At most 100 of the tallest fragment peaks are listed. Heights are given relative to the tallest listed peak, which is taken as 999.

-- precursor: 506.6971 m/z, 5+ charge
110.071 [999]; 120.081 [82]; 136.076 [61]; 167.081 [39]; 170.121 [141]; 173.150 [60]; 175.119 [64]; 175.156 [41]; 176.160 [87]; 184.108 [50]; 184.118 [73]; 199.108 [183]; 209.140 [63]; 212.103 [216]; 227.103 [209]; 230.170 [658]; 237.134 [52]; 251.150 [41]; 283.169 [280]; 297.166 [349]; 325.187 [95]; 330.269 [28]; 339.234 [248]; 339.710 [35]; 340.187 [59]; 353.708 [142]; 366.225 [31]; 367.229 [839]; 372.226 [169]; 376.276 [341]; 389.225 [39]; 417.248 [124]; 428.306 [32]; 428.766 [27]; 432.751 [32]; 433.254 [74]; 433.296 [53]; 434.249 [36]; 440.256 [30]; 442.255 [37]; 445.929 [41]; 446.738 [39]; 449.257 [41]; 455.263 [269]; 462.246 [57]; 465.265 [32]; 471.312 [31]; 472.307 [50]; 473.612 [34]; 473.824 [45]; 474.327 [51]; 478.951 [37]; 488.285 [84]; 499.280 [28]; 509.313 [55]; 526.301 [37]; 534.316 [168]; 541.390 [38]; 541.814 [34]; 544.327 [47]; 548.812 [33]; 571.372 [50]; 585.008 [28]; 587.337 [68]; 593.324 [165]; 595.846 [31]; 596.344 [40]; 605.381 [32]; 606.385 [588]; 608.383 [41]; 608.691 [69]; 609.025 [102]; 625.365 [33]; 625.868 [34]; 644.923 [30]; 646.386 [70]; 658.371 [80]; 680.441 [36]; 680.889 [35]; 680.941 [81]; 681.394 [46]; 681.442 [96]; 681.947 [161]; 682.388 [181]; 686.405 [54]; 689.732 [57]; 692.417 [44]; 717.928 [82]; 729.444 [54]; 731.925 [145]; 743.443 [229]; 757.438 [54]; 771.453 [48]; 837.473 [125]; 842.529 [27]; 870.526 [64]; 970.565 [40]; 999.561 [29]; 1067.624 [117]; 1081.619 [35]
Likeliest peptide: [TMT6plex]-HPELADK[TMT6plex]NVPNLHVMK[TMT6plex] [0.99]
Calculated mass: 2528.4506 Da
Precursor error: -0.6 ppm
Bond coverage: 13 of 15
Peak labels: {"110.071": "immonium H", "184.108": "internal PN-CO", "184.118": "b1^2+", "199.108": "internal PE-CO", "209.140": "internal HV-CO", "212.103": "internal PN", "227.103": "internal PE", "230.170": "tag ion", "237.134": "internal HV", "251.150": "internal LH", "297.166": "b3^2+", "325.187": "internal PNL", "339.234": "a1", "340.187": "internal PEL", "353.708": "b4^2+", "367.229": "b1", "372.226": "y4^2+", "376.276": "y1", "389.225": "b5^2+", "417.248": "b7^3+", "428.766": "y5^2+", "446.738": "b6^2+", "455.263": "b8^3+", "462.246": "internal PNLH", "472.307": "internal K[TMT6plex]N", "488.285": "b9^3+", "534.316": "y7^2+", "544.327": "internal ADK[TMT6plex]", "571.372": "internal K[TMT6plex]NV", "585.008": "y11^3+", "587.337": "internal DK[TMT6plex]N", "593.324": "b3", "596.344": "b12^3+", "606.385": "y3", "608.691": "y12^3+", "609.025": "y12^3+ 13C", "625.365": "b7^2+", "625.868": "b7^2+ 13C", "646.386": "y13^3+", "658.371": "internal ADK[TMT6plex]N", "682.388": "b8^2+", "686.405": "internal DK[TMT6plex]NV", "731.925": "b9^2+", "743.443": "y4", "771.453": "b10-H2O^2+", "837.473": "b11^2+", "970.565": "y6", "1067.624": "y7"}

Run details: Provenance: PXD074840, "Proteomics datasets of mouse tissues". Species sampled: Mus musculus. Proteins were cut into peptides with trypsin. The peptide ions were fragmented by HCD; the mass spectrometer was Orbitrap Exploris 240.